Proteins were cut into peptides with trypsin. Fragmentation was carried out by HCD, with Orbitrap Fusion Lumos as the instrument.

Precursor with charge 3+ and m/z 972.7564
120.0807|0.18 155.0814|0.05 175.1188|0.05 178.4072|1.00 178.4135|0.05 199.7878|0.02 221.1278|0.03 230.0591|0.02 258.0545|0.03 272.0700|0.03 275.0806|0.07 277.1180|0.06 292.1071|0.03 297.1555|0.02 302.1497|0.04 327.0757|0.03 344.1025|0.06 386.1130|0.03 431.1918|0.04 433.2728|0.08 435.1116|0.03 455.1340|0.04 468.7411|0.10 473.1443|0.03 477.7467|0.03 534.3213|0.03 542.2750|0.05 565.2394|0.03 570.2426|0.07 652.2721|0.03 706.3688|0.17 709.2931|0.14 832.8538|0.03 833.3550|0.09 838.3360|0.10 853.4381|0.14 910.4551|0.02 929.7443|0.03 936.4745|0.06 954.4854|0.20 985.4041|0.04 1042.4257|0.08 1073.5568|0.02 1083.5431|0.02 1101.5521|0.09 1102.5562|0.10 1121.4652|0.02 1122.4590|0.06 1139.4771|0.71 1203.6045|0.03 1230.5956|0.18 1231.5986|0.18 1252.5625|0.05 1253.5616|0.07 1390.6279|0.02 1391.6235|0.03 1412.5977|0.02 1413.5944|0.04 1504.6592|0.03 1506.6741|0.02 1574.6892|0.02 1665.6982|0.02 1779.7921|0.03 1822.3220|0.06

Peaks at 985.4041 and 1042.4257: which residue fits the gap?
Delta = 57.0216; match: glycine (G) (residue mass 57.0215).

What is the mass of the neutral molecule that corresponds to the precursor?
Subtract 1.00728 from the m/z and multiply the result by 3: 2915.247 Da.

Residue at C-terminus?
R = arginine.

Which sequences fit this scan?
[+304.2071]-QTGDFTFEC[+57.0215]NC[+57.0215]LPGFEGSTC[+57.0215]ER
Certainty: near certain
Other candidates: nothing close

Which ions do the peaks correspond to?
120.08 = immonium F; 155.08 = PG internal; 175.12 = y1; 275.08 = C[+57.0215]N internal; 277.12 = FE internal; 302.15 = PGF internal; 431.19 = PGFE internal; 433.27 = b1; 435.11 = C[+57.0215]NC[+57.0215] internal; 534.32 = b2; 565.24 = y4; 570.24 = y10^2; 652.27 = y5; 706.37 = b4; 709.29 = y6; 838.34 = y7; 853.44 = b5; 936.47 = b6-18; 954.49 = b6; 985.40 = y8; 1042.43 = y9; 1073.56 = a7; 1083.54 = b7-18; 1101.55 = b7; 1102.56 = b7 isotope; 1121.47 = y10-18; 1122.46 = y10-17; 1139.48 = y10; 1230.60 = b8; 1231.60 = b8 isotope; 1252.56 = y11; 1253.56 = y11 isotope; 1390.63 = b9; 1391.62 = b9 isotope; 1412.60 = y12; 1504.66 = b10

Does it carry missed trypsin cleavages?
The peptide contains none.

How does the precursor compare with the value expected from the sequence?
The error is -0.4 ppm relative to the theoretical m/z of 972.7568.